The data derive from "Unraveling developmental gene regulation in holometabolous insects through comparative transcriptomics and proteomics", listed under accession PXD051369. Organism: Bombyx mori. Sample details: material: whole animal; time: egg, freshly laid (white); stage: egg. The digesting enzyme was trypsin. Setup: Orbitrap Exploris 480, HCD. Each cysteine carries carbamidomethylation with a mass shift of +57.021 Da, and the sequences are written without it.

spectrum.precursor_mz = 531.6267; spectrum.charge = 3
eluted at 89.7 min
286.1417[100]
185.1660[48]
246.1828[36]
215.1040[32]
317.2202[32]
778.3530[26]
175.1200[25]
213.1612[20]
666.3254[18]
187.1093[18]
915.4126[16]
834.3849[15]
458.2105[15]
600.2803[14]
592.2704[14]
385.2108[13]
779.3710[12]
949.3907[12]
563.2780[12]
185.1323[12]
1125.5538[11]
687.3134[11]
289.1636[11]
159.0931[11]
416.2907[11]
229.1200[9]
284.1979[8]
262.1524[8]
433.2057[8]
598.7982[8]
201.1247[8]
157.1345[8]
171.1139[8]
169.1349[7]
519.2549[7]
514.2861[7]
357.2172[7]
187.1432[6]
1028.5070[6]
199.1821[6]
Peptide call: LVLAAPLHWSNESR
Est. probability: 99%
Modifications: none
Elemental formula: C72H113N21O20
Monoisotopic mass: 1591.8471 Da
Share of listed intensity explained: 35%
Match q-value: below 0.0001
Source protein: Heat shock protein 70-14 (Hsp70-14, H9JAM9)
Location: 139-152
Precursor neutral mass: 1591.858 Da
Annotation: imm W at 159.0931, y1 at 175.1200, a2 at 185.1660, b2 at 213.1612, y2 at 262.1524, internal VLA at 284.1979, y7^2 at 458.2105, y9^2 at 563.2780, y5 at 592.2704, y10^2 at 598.7982, y6 at 778.3530, y7 at 915.4126, y8 at 1028.5070, y9 at 1125.5538